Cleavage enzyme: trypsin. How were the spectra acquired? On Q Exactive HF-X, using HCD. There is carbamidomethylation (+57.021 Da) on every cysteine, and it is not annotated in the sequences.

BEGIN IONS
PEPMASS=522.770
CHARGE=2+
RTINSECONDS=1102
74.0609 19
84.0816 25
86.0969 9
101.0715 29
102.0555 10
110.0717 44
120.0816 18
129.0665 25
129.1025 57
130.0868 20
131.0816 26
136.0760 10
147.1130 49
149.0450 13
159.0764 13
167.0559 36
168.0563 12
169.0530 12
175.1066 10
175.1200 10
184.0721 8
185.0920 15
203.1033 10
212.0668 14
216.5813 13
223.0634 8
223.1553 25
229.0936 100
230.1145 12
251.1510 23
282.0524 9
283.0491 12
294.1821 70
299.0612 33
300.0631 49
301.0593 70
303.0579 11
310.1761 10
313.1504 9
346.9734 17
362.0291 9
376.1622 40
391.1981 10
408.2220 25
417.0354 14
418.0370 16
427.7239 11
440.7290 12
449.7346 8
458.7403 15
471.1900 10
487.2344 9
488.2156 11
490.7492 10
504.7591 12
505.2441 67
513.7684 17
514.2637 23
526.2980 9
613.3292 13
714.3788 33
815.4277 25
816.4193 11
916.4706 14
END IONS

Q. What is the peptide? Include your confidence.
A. {"GATTTSHLEK": 0.99}

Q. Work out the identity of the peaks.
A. 74.0609 (immonium T); 84.0816 (immonium K-NH3); 86.0969 (immonium L/I); 101.0715 (a2); 102.0555 (immonium E); 110.0717 (immonium H); 129.0665 (b2); 129.1025 (y1-H2O); 130.0868 (y1-NH3); 147.1130 (y1); 230.1145 (b3); 313.1504 (b4-H2O); 408.2220 (y7^2); 449.7346 (y8-H2O^2); 458.7403 (y8^2); 513.7684 (parent-H2O^2); 514.2637 (parent-NH3^2); 526.2980 (y4); 613.3292 (y5); 714.3788 (y6); 815.4277 (y7); 916.4706 (y8)

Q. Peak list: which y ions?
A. y1, y4, y5, y6, y7 and y8.

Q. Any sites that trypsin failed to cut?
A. No.

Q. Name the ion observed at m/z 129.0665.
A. m/z 129.0665 is identified as b2, representing the first 2 residues (GA), charge 1+.